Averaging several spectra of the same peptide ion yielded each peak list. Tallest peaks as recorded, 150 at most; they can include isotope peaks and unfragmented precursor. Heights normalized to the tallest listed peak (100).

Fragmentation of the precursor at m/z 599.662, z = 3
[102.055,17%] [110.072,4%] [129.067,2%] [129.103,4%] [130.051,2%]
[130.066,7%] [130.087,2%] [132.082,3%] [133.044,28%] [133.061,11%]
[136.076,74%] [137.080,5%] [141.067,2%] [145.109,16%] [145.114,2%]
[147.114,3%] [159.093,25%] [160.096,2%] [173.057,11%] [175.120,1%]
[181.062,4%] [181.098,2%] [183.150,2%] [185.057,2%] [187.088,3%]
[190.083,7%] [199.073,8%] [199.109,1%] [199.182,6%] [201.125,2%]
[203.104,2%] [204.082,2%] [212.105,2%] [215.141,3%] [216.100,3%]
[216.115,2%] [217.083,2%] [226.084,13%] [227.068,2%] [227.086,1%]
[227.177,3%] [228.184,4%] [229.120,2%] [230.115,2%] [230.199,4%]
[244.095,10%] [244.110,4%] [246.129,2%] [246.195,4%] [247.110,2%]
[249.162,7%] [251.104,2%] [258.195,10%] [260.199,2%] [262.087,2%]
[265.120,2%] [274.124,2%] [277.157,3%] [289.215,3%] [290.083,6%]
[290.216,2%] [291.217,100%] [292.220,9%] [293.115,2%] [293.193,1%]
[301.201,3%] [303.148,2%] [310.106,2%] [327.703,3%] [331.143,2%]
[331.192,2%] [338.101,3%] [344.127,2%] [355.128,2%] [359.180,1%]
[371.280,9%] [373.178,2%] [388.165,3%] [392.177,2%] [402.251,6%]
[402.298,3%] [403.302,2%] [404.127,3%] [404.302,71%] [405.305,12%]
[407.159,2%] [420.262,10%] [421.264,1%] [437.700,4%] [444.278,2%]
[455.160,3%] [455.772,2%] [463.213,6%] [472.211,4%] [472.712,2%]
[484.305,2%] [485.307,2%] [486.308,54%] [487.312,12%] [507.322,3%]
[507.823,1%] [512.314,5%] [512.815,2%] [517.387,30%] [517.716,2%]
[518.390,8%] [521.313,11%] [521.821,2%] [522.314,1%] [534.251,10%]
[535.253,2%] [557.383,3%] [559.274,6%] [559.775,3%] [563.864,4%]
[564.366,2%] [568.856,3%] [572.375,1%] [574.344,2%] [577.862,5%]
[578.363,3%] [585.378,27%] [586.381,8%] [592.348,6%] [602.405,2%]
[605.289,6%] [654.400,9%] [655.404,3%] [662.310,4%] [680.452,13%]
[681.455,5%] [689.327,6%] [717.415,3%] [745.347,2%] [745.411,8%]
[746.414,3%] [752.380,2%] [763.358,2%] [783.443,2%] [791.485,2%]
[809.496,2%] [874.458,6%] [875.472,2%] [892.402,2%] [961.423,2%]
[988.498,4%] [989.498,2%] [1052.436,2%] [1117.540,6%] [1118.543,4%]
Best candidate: [iTRAQ4plex]-LIDVC[Carbamidomethyl]ENEYLLK[iTRAQ4plex] (confidence 99%)
PTMs: an iTRAQ 4-plex tag on the N-terminus, carbamidomethylation on C5 and an iTRAQ 4-plex tag on K12 | Elemental formula: C75[13C]6H133N17[15N]2O24S | Share of listed intensity explained: 64%
Matched peaks: 291.217 y1, 136.076 imm Y, 404.302 y2, 486.308 b3, 517.387 y3, 133.044 imm C(cam), 585.378 b4, 102.055 imm E, 145.109 whole tag, 680.452 y4, 226.084 internal EN-H2O, 405.305 y2 isotope, 487.312 b3 isotope, 244.095 internal EN, 258.195 b1, 292.220 y1 isotope, 371.280 b2, 586.381 b4 isotope, 518.390 y3 isotope, 745.411 b5, 249.162 internal YL-CO, 1117.540 b8, 874.458 b6, 199.182 internal LL-CO, 290.083 internal C[Carbamidomethyl]E, 137.080 imm Y isotope, 681.455 y4 isotope, 988.498 b7, 230.199 a1, 1118.543 b8 isotope, 277.157 internal YL, 216.100 internal EN-CO, 557.383 a4, 227.177 internal LL, 404.127 internal C[Carbamidomethyl]EN, 746.414 b5 isotope, 717.415 a5, 809.496 y5, 229.120 internal ID, 201.125 internal ID-CO, 265.120 internal EY-CO, 875.472 b6 isotope, 989.498 b7 isotope, 407.159 internal NEY, 293.115 internal EY, 791.485 y5-H2O, 262.087 internal C[Carbamidomethyl]E-CO, 227.086 internal EN-H2O isotope

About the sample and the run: Sample source (organism): Plasmodium falciparum. Method used for fragmentation: HCD.